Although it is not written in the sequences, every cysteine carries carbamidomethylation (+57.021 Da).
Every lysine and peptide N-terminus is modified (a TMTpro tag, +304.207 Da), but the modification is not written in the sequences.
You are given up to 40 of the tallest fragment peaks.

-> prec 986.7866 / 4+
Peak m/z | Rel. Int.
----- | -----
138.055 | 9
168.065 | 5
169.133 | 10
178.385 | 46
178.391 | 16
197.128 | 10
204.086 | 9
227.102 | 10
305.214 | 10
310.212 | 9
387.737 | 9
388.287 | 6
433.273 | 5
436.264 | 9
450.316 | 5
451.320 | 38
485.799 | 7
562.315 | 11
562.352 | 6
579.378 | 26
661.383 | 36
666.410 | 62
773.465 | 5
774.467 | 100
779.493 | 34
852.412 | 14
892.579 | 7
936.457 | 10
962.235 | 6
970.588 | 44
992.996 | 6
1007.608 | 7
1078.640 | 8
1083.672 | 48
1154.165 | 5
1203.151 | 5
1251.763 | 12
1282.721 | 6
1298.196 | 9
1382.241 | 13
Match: QEVLPVLPAPQKES[+79.9663]AEQEGFADILSQK, near certain, 99%
Modifications: phosphorylation on S14 | Formula: C155[13C]21H287N36[15N]6O56P | Monoisotopic mass: 3943.1165 Da | Matched intensity: 75% | Backbone bonds with an ion: 16 of 26 | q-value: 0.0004 | Species: Mus musculus | Neutral mass: 3943.117 Da | Stretches of unproven order: P5-V6, P8-A9, P10-E16, Q17-E18, G19-F20
Ion assignments: 451.320 [y1 +K] | 579.378 [y2 +Q] | 666.410 [y3 +S] | 779.493 [y4 +L] | 892.579 [y5 +I] | 1007.608 [y6 +D] | 1078.640 [y7 +A] | 1282.721 [y9 +GF] | 433.273 [b1 +Q] | 562.315 [b2 +E] | 661.383 [b3 +V] | 774.467 [b4 +L] | 970.588 [b6 +PV] | 1083.672 [b7 +L] | 1251.763 [b9 +PA] | 1203.151 [b16^2] | 562.352 [y2-NH3] | 1298.196 [y18-H3PO4^2] | 1382.241 [y20-H3PO4^2] | 1154.165 [b16-H3PO4^2] | 169.133 [internal PV-CO] | 197.128 [internal PV] | 310.212 [internal VLP] | 305.214 [tag ion]

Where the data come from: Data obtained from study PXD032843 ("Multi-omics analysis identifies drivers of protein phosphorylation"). The origin of the sample is Mus musculus. Recorded for this sample: strain: Collaborative Cross strains (mixed in multiplex); material: kidney; treatment: fasted 6 hours; extract: Fe-NTA phosphopeptide enrichment; multiplexed samples: male and female mice of 58 Collaborative Cross strains plus pooled reference. The peptides come from proteins digested with trypsin. These are HCD spectra.